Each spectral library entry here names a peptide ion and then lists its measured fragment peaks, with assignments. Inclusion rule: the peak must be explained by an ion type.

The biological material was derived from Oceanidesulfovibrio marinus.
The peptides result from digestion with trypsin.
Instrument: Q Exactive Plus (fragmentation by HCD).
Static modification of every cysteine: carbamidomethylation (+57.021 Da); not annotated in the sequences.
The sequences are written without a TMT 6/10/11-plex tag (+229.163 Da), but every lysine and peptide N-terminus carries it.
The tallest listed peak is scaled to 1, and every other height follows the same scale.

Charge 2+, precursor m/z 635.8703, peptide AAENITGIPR
175.119;0.21(y1) 230.170;0.87(cleaved tag) 255.145;0.48(y2-NH3) 272.171;0.22(y2)
273.212;0.13(a1) 301.207;0.15(b1) 450.254;1.00(y8++) 501.287;0.08(b3)
615.329;0.12(b4) 626.866;0.11(precursor-H2O++) 627.355;0.14(precursor-NH3++) 728.411;0.07(b5)
886.481;0.20(b7) 970.530;0.12(y9) 999.565;0.15(b8)
Confidence in the match: very strong, 99%

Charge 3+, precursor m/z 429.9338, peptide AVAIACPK
133.043;0.54(C(cam) immonium) 230.170;0.25(cleaved tag) 237.168;0.30(y2++) 301.207;0.05(b1)
317.182;0.05(y3++) 376.275;0.72(y1) 400.275;0.12(b2) 471.312;0.52(b3)
473.328;1.00(y2) 556.400;0.04(a4) 584.396;0.56(b4) 633.358;0.05(y3)
655.433;0.34(b5)
Confidence in the match: very strong, 99%

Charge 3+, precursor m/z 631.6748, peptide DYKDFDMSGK
230.170;0.40(cleaved tag) 345.196;0.21(b1) 376.274;0.09(y1) 433.262;0.07(b3++)
433.297;0.14(y2) 490.776;0.98(b4++) 520.328;0.16(y3) 564.307;0.07(b5++)
621.824;1.00(b6++) 625.669;0.13(precursor-H2O+++) 651.369;0.63(y4) 687.345;0.08(b7++)
693.380;0.04(y8++) 730.860;0.07(b8++) 766.395;0.11(y5) 774.909;0.19(y9++)
913.466;0.29(y6) 1028.484;0.04(y7)
Confidence in the match: very strong, 99%

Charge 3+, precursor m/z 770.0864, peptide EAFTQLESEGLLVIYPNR
102.055;0.14(E immonium) 120.081;0.15(F immonium) 136.076;0.12(Y immonium) 175.119;0.23(y1)
199.071;0.15(int(ES-H2O)) 212.103;0.12(int(PN)) 213.159;0.11(int(LV)) 217.082;0.16(int(ES))
230.170;0.15(cleaved tag) 243.134;0.18(int(LE)) 274.103;0.56(int(SEG)) 369.188;0.29(y3-NH3)
386.214;0.68(y3) 430.250;0.11(b2) 532.250;0.12(y4-NH3) 549.277;1.00(y4)
577.318;0.33(b3) 662.363;0.93(y5) 678.365;0.24(b4) 761.430;0.97(y6)
806.424;0.95(b5) 874.514;0.64(y7) 919.509;0.44(b6) 1044.620;0.29(y9)
1048.550;0.50(b7) 1260.693;0.13(y11) 1321.646;0.28(b10)
Confidence in the match: very strong, 99%

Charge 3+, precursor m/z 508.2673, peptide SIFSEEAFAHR
102.055;0.77(E immonium) 110.071;0.18(H immonium) 120.081;1.00(F immonium) 156.592;0.06(y2++)
175.118;0.48(y1) 189.086;0.06(int(SE-CO)) 199.071;0.10(int(SE-H2O)) 217.081;0.11(int(SE))
230.170;0.14(cleaved tag) 259.092;0.07(int(EE)) 265.644;0.13(y4++) 301.163;0.07(y5++)
312.177;0.21(y2) 317.201;0.12(b1) 356.678;0.09(y6-H2O++) 383.214;0.46(y3)
402.290;0.09(a2) 430.285;0.59(b2) 530.282;0.55(y4) 549.358;0.06(a3)
577.353;0.46(b3) 601.319;0.49(y5) 646.375;0.24(b4-H2O) 664.385;0.31(b4)
712.351;0.06(y6-H2O) 730.361;0.24(y6) 765.433;0.07(a5) 793.428;0.35(b5)
859.403;0.06(y7) 922.470;0.18(b6) 946.432;0.05(y8) 993.507;0.07(b7)
Confidence in the match: very strong, 99%